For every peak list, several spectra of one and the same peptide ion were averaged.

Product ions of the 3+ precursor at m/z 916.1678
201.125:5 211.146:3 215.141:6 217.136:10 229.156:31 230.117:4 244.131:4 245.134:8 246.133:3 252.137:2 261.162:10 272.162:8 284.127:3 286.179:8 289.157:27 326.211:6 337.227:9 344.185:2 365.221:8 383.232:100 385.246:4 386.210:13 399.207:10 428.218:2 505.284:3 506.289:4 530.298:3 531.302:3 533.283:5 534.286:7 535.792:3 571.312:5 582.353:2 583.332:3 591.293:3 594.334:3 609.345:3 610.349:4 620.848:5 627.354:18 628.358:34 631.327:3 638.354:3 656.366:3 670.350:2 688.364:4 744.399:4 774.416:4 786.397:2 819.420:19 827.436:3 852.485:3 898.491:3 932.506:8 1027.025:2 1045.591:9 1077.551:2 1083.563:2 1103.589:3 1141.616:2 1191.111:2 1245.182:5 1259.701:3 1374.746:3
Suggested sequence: SLAILDMPFTAVLDTILLPWDVFR
Confidence: 0.90
Modifications: none | Chemical formula: C131H204N28O34S | Bonds covered: 8 of 23 | Residues whose order the peaks leave open: S1-L2, L5-M7, P8-L13, D14-I16, P19-R24
Fragment matches: 201.125: b2, 272.162: b3, 385.246: b4, 744.399: b7, 819.420: y6, 932.506: y7, 1045.591: y8, 1374.746: y11

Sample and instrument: Sample: Escherichia coli. Fragmentation: HCD.